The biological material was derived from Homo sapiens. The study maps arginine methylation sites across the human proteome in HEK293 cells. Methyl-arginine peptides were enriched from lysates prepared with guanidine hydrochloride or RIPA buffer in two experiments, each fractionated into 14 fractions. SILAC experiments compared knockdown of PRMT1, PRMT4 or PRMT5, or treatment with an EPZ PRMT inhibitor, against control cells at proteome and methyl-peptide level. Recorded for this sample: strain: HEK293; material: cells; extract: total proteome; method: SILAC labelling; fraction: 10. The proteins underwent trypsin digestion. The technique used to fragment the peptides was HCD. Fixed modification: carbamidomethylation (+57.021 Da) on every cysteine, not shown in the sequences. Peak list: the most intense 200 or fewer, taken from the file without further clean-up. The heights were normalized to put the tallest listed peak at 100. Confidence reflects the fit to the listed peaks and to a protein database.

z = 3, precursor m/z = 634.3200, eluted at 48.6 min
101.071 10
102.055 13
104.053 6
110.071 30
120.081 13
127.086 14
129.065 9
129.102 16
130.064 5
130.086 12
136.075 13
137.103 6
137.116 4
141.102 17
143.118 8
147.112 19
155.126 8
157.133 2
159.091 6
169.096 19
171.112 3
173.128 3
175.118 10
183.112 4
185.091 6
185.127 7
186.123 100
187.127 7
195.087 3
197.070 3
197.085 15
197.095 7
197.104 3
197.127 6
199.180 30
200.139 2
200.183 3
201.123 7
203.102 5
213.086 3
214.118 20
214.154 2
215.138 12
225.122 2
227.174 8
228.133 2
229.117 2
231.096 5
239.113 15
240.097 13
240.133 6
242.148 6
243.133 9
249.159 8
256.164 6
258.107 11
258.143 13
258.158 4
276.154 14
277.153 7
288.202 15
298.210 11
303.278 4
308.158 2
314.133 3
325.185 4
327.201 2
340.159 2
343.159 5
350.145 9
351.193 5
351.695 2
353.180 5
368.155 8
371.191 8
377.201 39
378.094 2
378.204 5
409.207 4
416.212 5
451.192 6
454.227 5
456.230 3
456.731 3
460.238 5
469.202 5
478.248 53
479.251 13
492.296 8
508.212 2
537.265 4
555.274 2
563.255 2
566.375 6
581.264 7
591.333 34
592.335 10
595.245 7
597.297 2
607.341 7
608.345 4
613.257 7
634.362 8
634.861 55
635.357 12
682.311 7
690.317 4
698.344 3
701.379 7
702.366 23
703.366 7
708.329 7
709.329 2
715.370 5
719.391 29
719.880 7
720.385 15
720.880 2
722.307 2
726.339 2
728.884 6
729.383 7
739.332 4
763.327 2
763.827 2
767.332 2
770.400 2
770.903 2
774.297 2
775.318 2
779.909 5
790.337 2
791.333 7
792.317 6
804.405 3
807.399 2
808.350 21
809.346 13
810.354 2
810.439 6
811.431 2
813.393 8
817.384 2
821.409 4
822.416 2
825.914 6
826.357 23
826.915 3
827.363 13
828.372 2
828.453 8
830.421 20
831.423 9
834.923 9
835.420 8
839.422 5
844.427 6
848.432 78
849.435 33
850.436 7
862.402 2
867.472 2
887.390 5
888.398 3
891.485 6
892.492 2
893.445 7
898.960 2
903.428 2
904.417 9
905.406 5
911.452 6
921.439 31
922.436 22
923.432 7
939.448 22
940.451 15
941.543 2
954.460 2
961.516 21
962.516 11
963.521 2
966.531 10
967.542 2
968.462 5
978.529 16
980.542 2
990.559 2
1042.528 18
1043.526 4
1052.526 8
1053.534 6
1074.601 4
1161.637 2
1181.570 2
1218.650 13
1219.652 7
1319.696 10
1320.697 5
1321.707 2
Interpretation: NVETHTGSLIEQLTTEK with an M+1 precursor
Estimated confidence: strong
Calculated monoisotopic mass: 1898.9585 Da
Taxon: Homo sapiens
Neutral mass: 1899.938 Da (M+1 peak)
Order taken from the database: N1-V2
Fragment matches: 101.071 Imm-Q, 102.055 Imm-E, 110.071 Imm-H, 129.102 y1-H2O, 130.086 y1-NH3, 147.112 y1, 173.128 int SL-CO, 183.112 int SL-H2O, 185.091 int TT-H2O, 186.123 a2, 187.127 a2 iso1, 197.127 int LT-H2O, 199.180 int LI-CO, 200.183 int LI-CO iso1, 201.123 int SL, 203.102 int TT, 213.086 int ET-H2O, 214.118 b2, 214.154 int QL-CO, 215.138 int LT, 225.122 int IE-H2O, 227.174 int LI, 229.117 int VE, 231.096 int ET, 239.113 int TH, 240.097 int EQ-H2O, 242.148 int QL, 243.133 int IE, 258.107 int EQ, 258.143 y2-H2O, 276.154 y2, 340.159 int THT, 343.159 b3, 350.145 int ETH-H2O, 351.193 y6-H2O²⁺, 351.695 y6-H2O²⁺ iso1, 353.180 int IEQ-H2O, 368.155 int ETH, 371.191 int IEQ, 377.201 y3, 378.204 y3 iso1, 460.238 y4-H2O, 469.202 int ETHT, 478.248 y4, 479.251 y4 iso1, 563.255 b5-H2O, 581.264 b5, 591.333 y5, 592.335 y5 iso1, 682.311 b6, 701.379 y6-H2O, 702.366 y6-NH3, 703.366 y6-NH3 iso1, 719.391 y6, 719.880 y13-H2O²⁺, 720.385 y13-H2O²⁺ iso1, 722.307 b7-NH3, 728.884 y13²⁺, 729.383 y13²⁺ iso1, 739.332 b7, 770.400 y14-H2O²⁺, 770.903 y14-H2O²⁺ iso1, 808.350 b8-H2O, 826.357 b8, 827.363 b8 iso1, 828.372 b8 iso2, 830.421 y7-H2O, 831.423 y7-H2O iso1, 834.923 y15-H2O²⁺, 835.420 y15-H2O²⁺ iso1, 848.432 y7, 849.435 y7 iso1, 850.436 y7 iso2, 911.452 a9, 921.439 b9-H2O, 922.436 b9-H2O iso1, 923.432 b9-H2O iso2, 939.448 b9, 940.451 b9 iso1, 961.516 y8, 962.516 y8 iso1, 963.521 y8 iso2, 1052.526 b10, 1053.534 b10 iso1, 1074.601 y9, 1161.637 y10, 1181.570 b11, 1218.650 y11, 1219.652 y11 iso1, 1319.696 y12, 1320.697 y12 iso1, 1321.707 y12 iso2